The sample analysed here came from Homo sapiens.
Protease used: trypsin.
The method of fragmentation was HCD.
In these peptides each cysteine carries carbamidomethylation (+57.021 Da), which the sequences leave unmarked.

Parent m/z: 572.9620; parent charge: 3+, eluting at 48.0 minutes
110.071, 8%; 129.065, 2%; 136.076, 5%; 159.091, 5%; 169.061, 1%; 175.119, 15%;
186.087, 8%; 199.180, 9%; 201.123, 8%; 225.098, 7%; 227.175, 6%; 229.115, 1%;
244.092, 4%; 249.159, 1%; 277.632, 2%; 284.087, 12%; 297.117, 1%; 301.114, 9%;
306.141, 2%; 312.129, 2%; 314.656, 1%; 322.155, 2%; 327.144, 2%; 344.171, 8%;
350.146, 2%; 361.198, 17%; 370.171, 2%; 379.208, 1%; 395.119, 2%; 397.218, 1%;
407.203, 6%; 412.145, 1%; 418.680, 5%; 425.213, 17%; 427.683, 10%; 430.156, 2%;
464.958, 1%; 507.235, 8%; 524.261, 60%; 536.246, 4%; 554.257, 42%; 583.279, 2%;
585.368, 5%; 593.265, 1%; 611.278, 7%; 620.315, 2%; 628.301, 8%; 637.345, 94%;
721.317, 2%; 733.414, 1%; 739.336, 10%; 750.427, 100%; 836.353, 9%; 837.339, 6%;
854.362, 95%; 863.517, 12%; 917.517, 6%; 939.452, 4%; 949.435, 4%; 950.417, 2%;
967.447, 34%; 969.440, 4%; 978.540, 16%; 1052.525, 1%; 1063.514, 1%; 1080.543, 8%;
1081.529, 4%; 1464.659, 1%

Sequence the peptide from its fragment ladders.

Converting the precursor at m/z 572.9620 (3+) to neutral mass gives 1715.864 Da.

y ladder, read from the C-terminal end, beginning with water plus a proton (19.018):
y1 175.119: +156.101 = R
y2 361.198: +186.079 = W
y3 524.261: +163.063 = Y
y4 637.345: +113.084 = L/I
y5 750.427: +113.082 = L/I
y6 863.517: +113.090 = L/I
y7 978.540: +115.023 = D
MH+ - last y ion: 738.33 = unidentified residues

The b ladder begins at 1.007 (a proton) and is read from the N-terminus:
b2 225.098: +224.091 = tentatively H + S, order unknown
b3 312.129: +87.031 = S
b4 425.213: +113.084 = L/I
b5 554.257: +129.044 = E
b6 611.278: +57.021 = G
b7 739.336: +128.058 = Q
b8 854.362: +115.026 = D
b9 967.447: +113.085 = L/I

These singly charged ions give only part of the sequence: [224.091 Da]SLEGQDLLLYWR. L stands for leucine or isoleucine, which have the same mass.

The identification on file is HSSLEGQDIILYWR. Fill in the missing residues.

HS accounts for the 224.091 gap (calc. 224.091).
Whole peptide: calculated 1715.863 Da, measured 1715.864.

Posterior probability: 99%
Ion assignments: y1 +R 175.119, y2 +W 361.198, y3 +Y 524.261, y4 +L 637.345, y5 +I 750.427, y6 +I 863.517, y7 +D 978.540, b2 +HS 225.098, b3 +S 312.129, b4 +L 425.213, b5 +E 554.257, b5²⁺ 277.632, b6 +G 611.278, b6²⁺ 306.141, b7 +Q 739.336, b7²⁺ 370.171, b8 +D 854.362, b8²⁺ 427.683, b9 +I 967.447, y2-NH3 344.171, y3-NH3 507.235, y4-NH3 620.315, b4-H2O 407.203, b5-H2O 536.246, b6-H2O 593.265, b8-H2O 836.353, b8-NH3 837.339, b8-H2O²⁺ 418.680, b9-H2O 949.435, b9-NH3 950.417, a4 397.218, a6 583.279, a9 939.452, internal-GQ 186.087, internal-II-CO 199.180, internal-SL 201.123, internal-II 227.175, internal-QD 244.092, internal-GQD 301.114, internal-EGQD 430.156, immonium H 110.071, immonium Y 136.076, immonium W 159.091